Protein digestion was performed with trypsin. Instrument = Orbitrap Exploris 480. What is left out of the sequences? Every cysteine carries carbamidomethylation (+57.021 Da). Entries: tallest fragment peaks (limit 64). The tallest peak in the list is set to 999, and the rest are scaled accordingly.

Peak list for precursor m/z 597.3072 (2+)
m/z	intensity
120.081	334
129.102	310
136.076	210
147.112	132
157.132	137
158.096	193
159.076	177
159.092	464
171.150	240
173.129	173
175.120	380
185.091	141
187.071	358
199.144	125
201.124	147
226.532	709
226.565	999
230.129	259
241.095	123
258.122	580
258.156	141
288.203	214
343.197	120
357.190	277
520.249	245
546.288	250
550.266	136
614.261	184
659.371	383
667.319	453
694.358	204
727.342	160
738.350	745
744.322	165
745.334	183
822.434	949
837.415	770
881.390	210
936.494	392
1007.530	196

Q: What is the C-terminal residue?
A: Arginine, i.e. R.

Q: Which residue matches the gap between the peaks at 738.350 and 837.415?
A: The residue matching the gap of 99.065 is valine (V), residue mass 99.068.

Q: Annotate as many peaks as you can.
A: 175.120 y1, 520.249 y5, 667.319 y6, 738.350 y7, 837.415 y8, 936.494 y9, 1007.530 y10, 258.122 b2, 357.190 b3, 158.096 y1-17, 230.129 a2, 171.150 int. VV-28, 199.144 int. VV, 120.081 imm. F, 159.092 imm. W

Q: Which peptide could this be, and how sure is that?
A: WAVVAFSGNSR - near certain

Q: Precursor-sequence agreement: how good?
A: That is an error of +0.8 ppm, since the calculated m/z is 597.3067.